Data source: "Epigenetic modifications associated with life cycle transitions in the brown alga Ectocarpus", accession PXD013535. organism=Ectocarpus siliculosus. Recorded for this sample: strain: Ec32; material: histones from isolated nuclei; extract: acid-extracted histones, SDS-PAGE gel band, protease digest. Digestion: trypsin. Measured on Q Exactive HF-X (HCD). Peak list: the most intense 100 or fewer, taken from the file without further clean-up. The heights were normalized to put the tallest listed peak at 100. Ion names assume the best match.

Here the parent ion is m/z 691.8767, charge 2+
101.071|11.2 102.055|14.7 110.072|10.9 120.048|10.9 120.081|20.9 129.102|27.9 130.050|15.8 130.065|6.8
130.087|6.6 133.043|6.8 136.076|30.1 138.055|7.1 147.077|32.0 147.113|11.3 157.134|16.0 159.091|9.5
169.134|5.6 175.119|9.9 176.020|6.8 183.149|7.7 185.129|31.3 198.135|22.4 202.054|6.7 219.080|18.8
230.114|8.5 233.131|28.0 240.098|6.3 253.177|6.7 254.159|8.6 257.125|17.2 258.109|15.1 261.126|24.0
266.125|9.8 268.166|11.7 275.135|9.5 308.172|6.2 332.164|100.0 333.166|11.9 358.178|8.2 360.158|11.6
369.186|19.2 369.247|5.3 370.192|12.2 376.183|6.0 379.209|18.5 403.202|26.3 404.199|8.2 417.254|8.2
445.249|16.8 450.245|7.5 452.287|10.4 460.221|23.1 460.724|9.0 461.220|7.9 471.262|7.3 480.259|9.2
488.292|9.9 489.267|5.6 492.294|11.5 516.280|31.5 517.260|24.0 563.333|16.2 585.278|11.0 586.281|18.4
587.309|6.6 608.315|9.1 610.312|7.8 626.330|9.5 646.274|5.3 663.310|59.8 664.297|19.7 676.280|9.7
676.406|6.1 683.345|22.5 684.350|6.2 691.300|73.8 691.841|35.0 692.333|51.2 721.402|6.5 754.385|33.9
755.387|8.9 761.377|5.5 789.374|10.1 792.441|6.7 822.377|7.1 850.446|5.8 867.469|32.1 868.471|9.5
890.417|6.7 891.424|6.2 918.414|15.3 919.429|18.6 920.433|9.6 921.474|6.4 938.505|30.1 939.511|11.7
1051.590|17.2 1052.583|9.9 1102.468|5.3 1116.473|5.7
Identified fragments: 101.07 immonium Q, 110.07 immonium H, 130.05 y1-NH3, 147.08 y1, 157.13 a2, 185.13 b2, 257.13 y2-H2O, 258.11 y2-NH3, 266.13 AGH internal, 268.17 b3-CH4SO, 275.14 y2, 308.17 GHL internal, 332.16 b3, 333.17 b3 13C, 369.19 y7-NH3++, 369.25 LAIA internal, 376.18 y3, 379.21 IAGH internal, 403.20 AM(ox)LA internal, 417.25 a4, 445.25 b4, 452.29 b5-CH4SO, 471.26 y4-H2O, 480.26 HLTQ internal, 489.27 y4, 608.32 y5-H2O, 626.33 y5, 683.35 y6, 684.35 y6 13C, 754.39 y7, 755.39 y7 13C, 850.45 y8-NH3, 867.47 y8, 868.47 y8 13C, 921.47 y9-NH3, 938.51 y9, 939.51 y9 13C, 1051.59 y10
Likeliest peptide: IAM(ox)LAIAGHLTQQ (0.99)
PTMs: oxidation on M3
Chemical formula: C60H103N17O18S
Theoretical neutral mass: 1381.7388 Da
Error: +0.1 ppm
Backbone bonds with an ion: 11 of 12
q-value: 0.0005
Observed mass: 1381.739 Da
Order taken from the database: I1-A2